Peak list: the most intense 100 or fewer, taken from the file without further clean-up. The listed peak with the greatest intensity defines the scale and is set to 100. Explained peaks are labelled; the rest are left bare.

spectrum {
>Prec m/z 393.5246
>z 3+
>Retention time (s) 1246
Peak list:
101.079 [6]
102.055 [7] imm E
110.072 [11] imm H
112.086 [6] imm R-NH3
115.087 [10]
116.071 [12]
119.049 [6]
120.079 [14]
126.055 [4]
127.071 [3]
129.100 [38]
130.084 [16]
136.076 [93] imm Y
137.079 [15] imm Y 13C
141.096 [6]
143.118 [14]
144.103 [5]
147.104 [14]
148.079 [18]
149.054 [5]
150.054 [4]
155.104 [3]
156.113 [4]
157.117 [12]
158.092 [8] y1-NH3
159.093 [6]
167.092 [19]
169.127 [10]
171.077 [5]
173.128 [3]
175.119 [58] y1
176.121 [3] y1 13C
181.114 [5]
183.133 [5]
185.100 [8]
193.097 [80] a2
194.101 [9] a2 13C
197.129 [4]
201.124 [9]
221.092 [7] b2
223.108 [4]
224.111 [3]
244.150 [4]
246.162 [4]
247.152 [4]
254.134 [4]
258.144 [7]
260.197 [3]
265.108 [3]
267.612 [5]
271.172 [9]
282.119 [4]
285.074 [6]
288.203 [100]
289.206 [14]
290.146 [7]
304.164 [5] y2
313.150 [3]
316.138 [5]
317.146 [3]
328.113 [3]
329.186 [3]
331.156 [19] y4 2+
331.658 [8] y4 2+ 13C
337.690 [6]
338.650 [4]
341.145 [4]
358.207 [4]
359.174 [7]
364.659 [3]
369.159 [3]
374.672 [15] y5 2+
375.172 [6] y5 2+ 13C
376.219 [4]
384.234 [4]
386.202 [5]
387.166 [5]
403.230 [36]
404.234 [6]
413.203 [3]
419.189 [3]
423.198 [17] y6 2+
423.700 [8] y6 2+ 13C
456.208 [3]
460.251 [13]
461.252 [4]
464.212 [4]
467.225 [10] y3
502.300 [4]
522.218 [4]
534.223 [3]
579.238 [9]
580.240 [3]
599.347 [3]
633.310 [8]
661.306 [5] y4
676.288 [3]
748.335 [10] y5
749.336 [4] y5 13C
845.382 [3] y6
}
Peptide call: GYLPSH(+57.02)YER
How sure: 0.90
Cleavages seen: 7 of 8
Source protein: Pre-mRNA-processing-splicing factor 8 (PRPF8, Q6P2Q9)
Position in protein: 2250-2258
Precursor neutral mass: 1177.552 Da
Residues whose order the peaks leave open: G1-Y2

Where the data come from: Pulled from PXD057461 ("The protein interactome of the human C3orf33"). Species sampled: Homo sapiens. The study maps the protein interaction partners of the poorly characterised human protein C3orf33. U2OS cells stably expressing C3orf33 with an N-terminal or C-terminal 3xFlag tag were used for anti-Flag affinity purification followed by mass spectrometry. Conditions of this sample: strain: U2OS; material: cells; genotype: stable expression of 3xFlag-tagged C3orf33; treatment: anti-Flag affinity purification; medium: DMEM high glucose with 10% FBS; extract: anti-Flag bead eluate (3xFlag peptide competition). Protease for the digest: trypsin. Measured on Q Exactive.